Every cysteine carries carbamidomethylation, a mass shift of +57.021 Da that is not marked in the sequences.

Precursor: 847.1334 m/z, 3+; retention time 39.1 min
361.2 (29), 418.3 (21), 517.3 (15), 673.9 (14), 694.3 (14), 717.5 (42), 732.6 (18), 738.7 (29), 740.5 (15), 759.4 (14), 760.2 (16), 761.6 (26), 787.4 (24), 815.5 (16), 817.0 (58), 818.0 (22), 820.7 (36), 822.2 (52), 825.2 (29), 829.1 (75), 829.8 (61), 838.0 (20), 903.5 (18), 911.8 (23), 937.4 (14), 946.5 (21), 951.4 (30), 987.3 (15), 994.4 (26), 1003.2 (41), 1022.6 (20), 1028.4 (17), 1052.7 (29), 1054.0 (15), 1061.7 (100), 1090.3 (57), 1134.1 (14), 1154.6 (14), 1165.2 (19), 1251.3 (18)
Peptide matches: {"LPPNSTLVEATSGNTGIGLSLVGSVR": "very likely, 90%"}
Calculated monoisotopic mass: 2538.3653 Da
Error: +5.1 ppm
Bond coverage: 9 of 25
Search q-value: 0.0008
Source protein: Cystathionine beta-synthase, putative (Tb11.02.5400, Q384R5)
Residues: 68-93
Organism: Trypanosoma brucei
Explained peaks: 361.2 is y3, 418.3 is y4, 517.3 is y5, 717.5 is y7, 759.4 is y16^2+, 761.6 is b16-18^2+, 822.2 is b8, 911.8 is b19^2+, 946.5 is b20-18^2+, 951.4 is b9, 1003.2 is b21-18^2+, 1022.6 is b10, 1052.7 is b22-18^2+, 1061.7 is b22^2+, 1090.3 is b23^2+, 1134.1 is b24^2+, 1165.2 is y24^2+

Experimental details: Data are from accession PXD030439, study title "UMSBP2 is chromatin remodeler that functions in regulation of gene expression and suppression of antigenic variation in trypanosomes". The sample under study is from Trypanosoma brucei. The study examines whether the Trypanosoma brucei zinc-finger protein UMSBP2 acts as a chromatin remodeler. Proteins binding UMSBP2 were captured from cell lysate on an affinity column carrying UMSBP2, eluted with high salt, separated by SDS-PAGE, and gel bands were identified by LC-MS/MS. Recorded for this sample: material: cell lysate; treatment: affinity pull-down with TbUMSBP2 bait; extract: high-salt eluate, SDS-PAGE gel band, tryptic digest. enzyme=trypsin. Setup: LTQ Orbitrap, CID. Fragment masses are of low resolution, good to about 0.5 m/z.